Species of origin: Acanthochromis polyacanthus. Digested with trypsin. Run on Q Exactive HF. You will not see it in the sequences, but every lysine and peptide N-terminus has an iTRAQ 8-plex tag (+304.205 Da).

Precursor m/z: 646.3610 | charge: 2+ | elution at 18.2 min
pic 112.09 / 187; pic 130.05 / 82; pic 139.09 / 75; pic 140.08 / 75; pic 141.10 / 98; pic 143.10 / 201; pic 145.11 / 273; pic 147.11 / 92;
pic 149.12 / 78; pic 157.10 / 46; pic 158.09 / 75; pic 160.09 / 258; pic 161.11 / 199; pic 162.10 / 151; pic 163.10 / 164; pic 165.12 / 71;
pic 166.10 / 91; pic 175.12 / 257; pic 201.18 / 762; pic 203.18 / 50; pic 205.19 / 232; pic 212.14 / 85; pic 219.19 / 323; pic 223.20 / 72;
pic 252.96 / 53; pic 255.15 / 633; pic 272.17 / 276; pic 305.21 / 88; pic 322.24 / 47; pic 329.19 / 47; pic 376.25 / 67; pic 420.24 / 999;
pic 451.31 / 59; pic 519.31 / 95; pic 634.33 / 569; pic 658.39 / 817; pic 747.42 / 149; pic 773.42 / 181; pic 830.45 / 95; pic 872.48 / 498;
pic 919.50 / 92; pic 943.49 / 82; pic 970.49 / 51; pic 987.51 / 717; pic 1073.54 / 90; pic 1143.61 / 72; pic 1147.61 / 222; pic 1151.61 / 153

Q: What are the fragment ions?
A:
y1: 175.12
y2: 272.17
y6: 658.39
y7: 773.42
y8: 872.48
b1: 420.24
b2: 519.31
b3: 634.33
b4: 747.42
b6: 919.50
y1-NH3: 158.09
y2-NH3: 255.15
b5-H2O: 830.45
immonium R-NH3: 112.09
intact tag: 305.21

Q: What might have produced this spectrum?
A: DVDLTATPR 99%

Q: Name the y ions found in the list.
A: y1, y2, y6, y7 and y8.

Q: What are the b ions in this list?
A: b1, b2, b3, b4 and b6.